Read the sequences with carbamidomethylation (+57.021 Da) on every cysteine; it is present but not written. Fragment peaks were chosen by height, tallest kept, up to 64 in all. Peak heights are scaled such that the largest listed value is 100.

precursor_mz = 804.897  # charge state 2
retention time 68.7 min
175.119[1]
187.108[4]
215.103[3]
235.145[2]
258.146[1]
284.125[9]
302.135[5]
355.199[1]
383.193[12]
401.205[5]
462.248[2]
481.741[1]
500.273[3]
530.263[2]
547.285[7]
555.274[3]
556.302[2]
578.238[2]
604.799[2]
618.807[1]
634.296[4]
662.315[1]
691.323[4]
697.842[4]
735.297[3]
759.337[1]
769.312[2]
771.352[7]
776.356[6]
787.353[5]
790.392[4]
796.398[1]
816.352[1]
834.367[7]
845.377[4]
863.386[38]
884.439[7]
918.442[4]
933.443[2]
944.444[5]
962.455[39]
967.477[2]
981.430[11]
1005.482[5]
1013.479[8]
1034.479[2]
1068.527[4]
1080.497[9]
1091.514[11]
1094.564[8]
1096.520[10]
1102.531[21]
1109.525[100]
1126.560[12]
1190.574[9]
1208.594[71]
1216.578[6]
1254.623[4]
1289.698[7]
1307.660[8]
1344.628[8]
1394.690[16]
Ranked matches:
  DVSVVFVSNDRDEK (99%)
Molecular formula: C68H109N19O26
Theoretical neutral mass: 1607.7791 Da
Share of listed intensity explained: 66%
Backbone bonds with an ion: 9 of 13
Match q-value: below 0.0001
Precursor neutral mass: 1607.779 Da
Residues whose order the peaks leave open: D1-V2, R11-K14
Peak labels:
1109.525 → y_9
1208.594 → y_10
962.455 → y_8
863.386 → y_7
1394.690 → y_12
383.193 → b_4-18
1091.514 → y_9-18
284.125 → b_3-18
1190.574 → y_10-18
1307.660 → y_11
547.285 → y_4
776.356 → y_6
302.135 → b_3
401.205 → b_4
944.444 → y_8-18
845.377 → y_7-18
187.108 → a_2
215.103 → b_2
500.273 → b_5
530.263 → y_4-17
604.799 → y_10^2
258.146 → y_2-18
662.315 → y_5
759.337 → y_6-17
Probably mixed in: YVENPSQVLNCER, charge 2, m/z 804.38; its peaks: y_1 175.119, y_4 578.238, y_5 691.323, y_6 790.392, y_7 918.442, y_8 1005.482, y_9 1102.531, y_10 1216.578

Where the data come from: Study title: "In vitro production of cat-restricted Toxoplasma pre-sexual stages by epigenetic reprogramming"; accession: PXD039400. The study covers Homo sapiens and Toxoplasma gondii RH. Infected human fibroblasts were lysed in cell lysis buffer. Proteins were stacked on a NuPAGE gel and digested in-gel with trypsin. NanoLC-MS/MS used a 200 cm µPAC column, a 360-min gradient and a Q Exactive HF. Experimental condition: strain: RH AP2XII-1 mAID / AP2XI-2 mAID; material: infected human foreskin fibroblast cells; genotype: AP2XII-1 and AP2XI-2 conditional double knockdown (auxin-inducible degron); treatment: indole-3-acetic acid (AP2 depletion); time: 48 h; medium: DMEM with 10% fetal bovine serum. Protein digestion was performed with trypsin. Acquisition was done on Q Exactive HF.